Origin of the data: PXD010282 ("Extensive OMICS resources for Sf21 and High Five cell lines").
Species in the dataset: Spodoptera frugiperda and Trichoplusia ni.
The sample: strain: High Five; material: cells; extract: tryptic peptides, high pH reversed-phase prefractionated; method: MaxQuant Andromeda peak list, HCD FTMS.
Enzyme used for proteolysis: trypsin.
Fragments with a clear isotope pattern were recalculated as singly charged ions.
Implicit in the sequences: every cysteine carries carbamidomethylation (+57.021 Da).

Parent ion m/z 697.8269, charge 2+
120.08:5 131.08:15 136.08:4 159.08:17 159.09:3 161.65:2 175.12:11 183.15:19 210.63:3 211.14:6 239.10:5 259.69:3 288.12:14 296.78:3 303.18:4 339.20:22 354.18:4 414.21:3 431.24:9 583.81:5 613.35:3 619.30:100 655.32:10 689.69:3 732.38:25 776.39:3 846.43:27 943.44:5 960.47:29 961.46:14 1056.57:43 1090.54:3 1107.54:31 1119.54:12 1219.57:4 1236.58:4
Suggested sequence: SAEFNNIGMQQR
Confidence: 99%
Monoisotopic mass: 1393.6408 Da
Mass error: -1.1 ppm
Matched intensity: 64%
Bonds covered: 9 of 11
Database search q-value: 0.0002
From protein: GRIP and coiled-coil domain-containing protein 2-like isoform X1 (LOC113492738, A0A7E5VCZ7)
Marked peaks:
immonium F	120.08
a2	131.08
b2	159.08
y1	175.12
b3	288.12
y2	303.18
y3-NH3	414.21
y3	431.24
y5	619.30
y6	732.38
y7	846.43
y8-NH3	943.44
y8	960.47
y9	1107.54
y10-NH3	1219.57
y10	1236.58